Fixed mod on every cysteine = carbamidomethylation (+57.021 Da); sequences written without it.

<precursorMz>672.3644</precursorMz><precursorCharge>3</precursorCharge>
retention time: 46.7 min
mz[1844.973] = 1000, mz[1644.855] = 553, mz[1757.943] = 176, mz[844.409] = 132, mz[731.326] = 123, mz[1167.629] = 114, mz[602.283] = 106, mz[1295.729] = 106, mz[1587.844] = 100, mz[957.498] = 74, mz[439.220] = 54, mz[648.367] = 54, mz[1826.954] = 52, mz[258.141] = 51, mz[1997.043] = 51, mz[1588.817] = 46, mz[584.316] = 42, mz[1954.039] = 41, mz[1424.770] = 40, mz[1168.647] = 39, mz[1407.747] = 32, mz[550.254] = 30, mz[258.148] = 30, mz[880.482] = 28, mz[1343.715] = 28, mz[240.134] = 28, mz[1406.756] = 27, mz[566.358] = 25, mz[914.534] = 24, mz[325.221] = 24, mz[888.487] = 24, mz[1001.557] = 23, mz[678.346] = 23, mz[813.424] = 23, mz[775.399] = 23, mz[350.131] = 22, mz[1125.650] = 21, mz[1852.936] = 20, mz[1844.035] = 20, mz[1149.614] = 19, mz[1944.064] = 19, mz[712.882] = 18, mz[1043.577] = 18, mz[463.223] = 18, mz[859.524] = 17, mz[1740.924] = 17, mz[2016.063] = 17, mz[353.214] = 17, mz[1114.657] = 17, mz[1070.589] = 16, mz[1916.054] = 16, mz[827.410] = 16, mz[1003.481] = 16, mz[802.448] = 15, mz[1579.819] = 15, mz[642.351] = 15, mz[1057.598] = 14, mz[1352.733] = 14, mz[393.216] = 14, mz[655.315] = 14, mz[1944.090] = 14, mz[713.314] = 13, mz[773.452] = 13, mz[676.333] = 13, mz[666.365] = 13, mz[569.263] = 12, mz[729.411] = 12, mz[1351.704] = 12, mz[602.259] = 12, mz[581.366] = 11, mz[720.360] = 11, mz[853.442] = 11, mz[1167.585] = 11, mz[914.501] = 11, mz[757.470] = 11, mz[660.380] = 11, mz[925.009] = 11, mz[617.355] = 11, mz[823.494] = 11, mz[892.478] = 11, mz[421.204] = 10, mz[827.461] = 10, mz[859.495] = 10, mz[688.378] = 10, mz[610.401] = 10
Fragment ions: 439.220 is y3 | 602.283 is y4 | 731.326 is y5 | 844.409 is y6 | 957.498 is y7 | 1070.589 is y8 | 1167.629 is y9 | 584.316 is y9 2+ | 1295.729 is y10 | 648.367 is y10 2+ | 1424.770 is y11 | 712.882 is y11 2+ | 1587.844 is y12 | 1644.855 is y13 | 1757.943 is y14 | 1844.973 is y15 | 1944.064 is y16 | 258.141 is b3 | 720.360 is b7 | 421.204 is y3-H2O | 713.314 is y5-H2O | 1149.614 is y9-H2O | 1406.756 is y11-H2O | 1407.747 is y11-NH3 | 1740.924 is y14-NH3 | 1826.954 is y15-H2O | 240.134 is b3-H2O | 353.214 is b4-H2O | 666.365 is precursor-H2O 3+ | 463.223 is internal LGYE | 566.358 is internal PLLLE | 569.263 is internal LEYY
Putative peptide: AVSLGYEKPLLLEYYEK, firm
Formula: C96H147N19O28 | Observed mass: 2014.071 Da

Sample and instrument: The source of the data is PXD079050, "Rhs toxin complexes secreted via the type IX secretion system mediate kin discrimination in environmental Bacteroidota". The sample comes from Chryseobacterium nematophagum. Digestion protease: trypsin. MS instrument: timsTOF HT.